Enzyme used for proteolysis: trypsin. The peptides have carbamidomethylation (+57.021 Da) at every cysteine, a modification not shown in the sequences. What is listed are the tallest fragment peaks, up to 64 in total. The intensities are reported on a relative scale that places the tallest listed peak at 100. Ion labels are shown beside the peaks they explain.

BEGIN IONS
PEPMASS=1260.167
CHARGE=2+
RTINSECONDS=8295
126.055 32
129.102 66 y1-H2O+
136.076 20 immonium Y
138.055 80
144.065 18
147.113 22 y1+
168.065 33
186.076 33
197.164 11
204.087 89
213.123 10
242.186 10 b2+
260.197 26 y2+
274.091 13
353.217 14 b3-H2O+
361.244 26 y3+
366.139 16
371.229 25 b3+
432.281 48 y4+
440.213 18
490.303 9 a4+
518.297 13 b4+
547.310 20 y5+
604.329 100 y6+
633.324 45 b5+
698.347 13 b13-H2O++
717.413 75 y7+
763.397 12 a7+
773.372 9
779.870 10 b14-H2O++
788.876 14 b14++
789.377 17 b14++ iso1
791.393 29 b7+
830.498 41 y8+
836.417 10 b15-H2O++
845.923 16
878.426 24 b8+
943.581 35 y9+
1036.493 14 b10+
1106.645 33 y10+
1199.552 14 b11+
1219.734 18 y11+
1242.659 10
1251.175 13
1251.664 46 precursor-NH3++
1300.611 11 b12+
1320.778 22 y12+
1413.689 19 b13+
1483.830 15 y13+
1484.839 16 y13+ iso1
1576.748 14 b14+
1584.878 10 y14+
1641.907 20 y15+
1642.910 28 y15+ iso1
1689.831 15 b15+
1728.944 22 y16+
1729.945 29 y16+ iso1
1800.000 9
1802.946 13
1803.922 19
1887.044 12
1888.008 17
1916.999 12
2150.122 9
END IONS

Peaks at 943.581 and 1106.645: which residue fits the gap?
The separation is 163.064, consistent with tyrosine (Y) at residue mass 163.063.

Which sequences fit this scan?
#1 KIEFDSASGTYTLYLIIGDATLK	99%

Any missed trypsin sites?
After K1; 1 in total.

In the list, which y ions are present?
y1, y2, y3, y4, y5, y6, y7, y8, y9, y10, y11, y12, y13, y14, y15 and y16.

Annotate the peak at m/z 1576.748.
m/z 1576.748 is b14+: the first 14 residues (KIEFDSASGTYTLY), charge 1+.

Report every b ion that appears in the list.
b2, b3, b4, b5, b7, b8, b10, b11, b12, b13, b14 and b15.